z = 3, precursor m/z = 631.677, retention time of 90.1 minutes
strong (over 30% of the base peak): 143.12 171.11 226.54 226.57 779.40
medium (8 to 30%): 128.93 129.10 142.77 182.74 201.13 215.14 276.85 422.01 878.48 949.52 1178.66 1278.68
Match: AVSMIITDLAVFDVDRK
Est. probability: 90%
Elemental formula: C84H141N21O26S
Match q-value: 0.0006
Protein: Succinyl-CoA:3-ketoacid-coenzyme A transferase (FOMPIDRAFT_158854, S8EPL1)
Protein positions: 476-492
Order not shown by the fragments: A1-V2, S3-I6, T7-L9, F12-K17
Fragment annotation: 129.10 (y1-H2O); 143.12 (a2); 171.11 (b2); 779.40 (y6); 878.48 (y7); 949.52 (y8); 1278.68 (y11)

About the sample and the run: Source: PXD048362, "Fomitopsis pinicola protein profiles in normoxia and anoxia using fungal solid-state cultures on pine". Material from Fomitopsis pinicola was analysed. Protease: trypsin. For these measurements the instrument was Orbitrap Exploris 480.